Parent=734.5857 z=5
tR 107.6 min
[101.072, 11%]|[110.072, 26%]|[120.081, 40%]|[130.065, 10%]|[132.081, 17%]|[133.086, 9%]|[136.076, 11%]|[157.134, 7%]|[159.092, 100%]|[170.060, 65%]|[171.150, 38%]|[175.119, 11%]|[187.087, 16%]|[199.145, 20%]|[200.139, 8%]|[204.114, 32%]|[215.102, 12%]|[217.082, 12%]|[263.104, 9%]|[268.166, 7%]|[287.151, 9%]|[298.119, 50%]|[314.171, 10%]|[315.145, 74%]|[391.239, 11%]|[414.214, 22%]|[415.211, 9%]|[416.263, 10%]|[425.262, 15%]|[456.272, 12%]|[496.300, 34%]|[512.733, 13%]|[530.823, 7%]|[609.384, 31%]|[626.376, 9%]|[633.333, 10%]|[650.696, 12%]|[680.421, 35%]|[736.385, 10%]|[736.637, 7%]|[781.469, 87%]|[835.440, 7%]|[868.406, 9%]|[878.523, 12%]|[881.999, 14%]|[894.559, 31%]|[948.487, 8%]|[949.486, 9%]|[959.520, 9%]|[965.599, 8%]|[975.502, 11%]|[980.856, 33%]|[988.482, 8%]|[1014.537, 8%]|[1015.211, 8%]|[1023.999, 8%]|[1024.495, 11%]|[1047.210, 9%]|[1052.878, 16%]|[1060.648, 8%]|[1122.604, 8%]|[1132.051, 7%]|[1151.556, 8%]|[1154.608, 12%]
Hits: {"WQVVDTPGILDHPLEDRNTIEM(ox)QAITALAHLR": "90%"}
Elemental formula: C161H258N46O50S; Calculated mass: 3667.8781 Da; Precursor error: +3.8 ppm; Backbone bonds with an ion: 14 of 31; Protein: GTP-binding protein 4 (GTPBP4, Q9BZE4); Precursor neutral mass: 3667.892 Da; Order not shown by the fragments: W1-Q2, P7-H12, P13-Q23, H30-L31
Peak annotations: 159.092 is imm(W), 781.469 is y7, 315.145 is b2, 298.119 is b2-NH3, 171.150 is internal-VV-CO, 680.421 is y6, 496.300 is y4, 980.856 is y26+++, 609.384 is y5, 894.559 is y8, 110.072 is imm(H), 414.214 is b3, 199.145 is internal-VV, 1052.878 is y28+++, 425.262 is y3, 215.102 is internal-VD, 217.082 is internal-DT, 1154.608 is y20++, 101.072 is imm(Q), 391.239 is y7++, 175.119 is y1, 633.333 is internal-PGILDH, 314.171 is internal-VVD, 287.151 is a2, 1014.537 is y27+++, 965.599 is y9, 1122.604 is y20-CH4SO++, 268.166 is internal-PGI

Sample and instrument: The sample derives from Homo sapiens. Sample conditions: material: cultured cells; method: SILAC triplex (light, medium, heavy), Q Exactive HCD DDA; mixed cell types: embryonic stem cells, embryonic stem cell-derived MSC, bone marrow-derived MSC; extract: chromatin-bound protein fraction; fraction: 3. Proteins were subjected to digestion with trypsin. Note that fragmentation was by HCD.